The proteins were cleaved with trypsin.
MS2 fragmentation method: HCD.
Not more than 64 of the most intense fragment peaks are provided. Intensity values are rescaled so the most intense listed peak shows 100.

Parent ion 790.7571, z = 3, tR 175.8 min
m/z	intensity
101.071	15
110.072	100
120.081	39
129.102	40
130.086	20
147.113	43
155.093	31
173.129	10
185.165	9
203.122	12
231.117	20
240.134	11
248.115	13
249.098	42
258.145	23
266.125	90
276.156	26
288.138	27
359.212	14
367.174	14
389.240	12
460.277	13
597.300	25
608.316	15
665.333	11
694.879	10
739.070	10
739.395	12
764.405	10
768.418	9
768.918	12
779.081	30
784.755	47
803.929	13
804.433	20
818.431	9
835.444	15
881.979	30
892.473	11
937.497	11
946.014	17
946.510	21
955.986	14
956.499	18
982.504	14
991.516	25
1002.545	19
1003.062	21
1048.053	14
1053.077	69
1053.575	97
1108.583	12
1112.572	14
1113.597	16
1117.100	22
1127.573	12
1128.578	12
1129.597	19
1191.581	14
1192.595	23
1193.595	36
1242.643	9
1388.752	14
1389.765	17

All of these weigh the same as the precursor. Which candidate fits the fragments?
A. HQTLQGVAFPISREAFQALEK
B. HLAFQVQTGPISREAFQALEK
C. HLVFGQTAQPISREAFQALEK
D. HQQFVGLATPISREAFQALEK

A
Count the b and y ions that match: 25 for A, 13 for B, 14 for C and 15 for D.

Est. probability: 99%
Assignments:
110.072  immonium H
1053.575  y19++ isotope
266.125  b2
1053.077  y19++
784.755  prec-H2O+++
147.113  y1
249.098  b2-NH3
129.102  y1-H2O
120.081  immonium F
881.979  y16++
276.156  y2
991.516  b18++
258.145  y2-H2O
1117.100  y20++
946.510  y17++ isotope
130.086  y1-NH3
804.433  y14++ isotope
1002.545  y18++
1389.765  y12 isotope
946.014  y17++
835.444  b8
608.316  b5
101.071  immonium Q
1388.752  y12
955.986  b17++
1048.053  b19++
982.504  b9
1112.572  b20++
367.174  b3
460.277  y4
248.115  b2-H2O
803.929  y14++
768.918  y13++ isotope
389.240  y3
1108.583  y20-NH3++
937.497  y17-NH3++
665.333  b6
694.879  y12++
764.405  b7
818.431  b15++
768.418  y13++